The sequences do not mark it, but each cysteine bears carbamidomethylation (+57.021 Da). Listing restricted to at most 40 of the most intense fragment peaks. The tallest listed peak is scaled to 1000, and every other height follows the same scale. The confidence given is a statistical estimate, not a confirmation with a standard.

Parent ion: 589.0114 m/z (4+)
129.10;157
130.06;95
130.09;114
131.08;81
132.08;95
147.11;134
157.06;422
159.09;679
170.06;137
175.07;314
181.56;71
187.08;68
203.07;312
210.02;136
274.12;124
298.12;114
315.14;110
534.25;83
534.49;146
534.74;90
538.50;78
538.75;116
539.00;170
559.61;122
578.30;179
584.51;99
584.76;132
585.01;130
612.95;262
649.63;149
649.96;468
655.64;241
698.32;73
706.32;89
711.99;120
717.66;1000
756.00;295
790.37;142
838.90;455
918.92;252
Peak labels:
  147.11 y1
  578.30 y5
  790.37 y7
  838.90 y14 2+
  559.61 y14 3+
  918.92 y15 2+
  612.95 y15 3+
  655.64 y16 3+
  717.66 y17 3+
  538.50 y17 4+
  756.00 y18 3+
  203.07 b2
  129.10 y1-H2O
  130.09 y1-NH3
  175.07 a2
  584.51 precursor-H2O 4+
  584.76 precursor-NH3 4+
  315.14 int WQ
  159.09 immonium W
  538.75 y17 4+ 13C
  539.00 y17 4+ 13C2
  585.01 precursor-NH3 4+ 13C
Best match: SDWQCPGKKRCCPDTCGIK (highly likely)
Mods: only the fixed ones | Calculated mass: 2352.0232 Da | Mass error: -2.8 ppm | Bonds covered: 8 of 18 | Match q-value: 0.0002 | Protein match: Antileukoproteinase (SLPI, P03973) | Protein's organism: Homo sapiens | Neutral mass: 2352.016 Da

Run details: organism=Homo sapiens. Tear proteins reduced (DTT) and alkylated (IAA), passed through 10 kDa filter; filtrate peptides desalted on Strata-X SPE; nanoLC on Ultimate3000 with Orbitrap Eclipse, HCD-product-dependent ETD/EThcD; Byonic search. Experimental condition: material: tear fluid; extract: endogenous peptides (10 kDa filtrate). Proteolytic digestion was not part of the sample preparation. Fragmentation was carried out by HCD, with Orbitrap Eclipse as the instrument.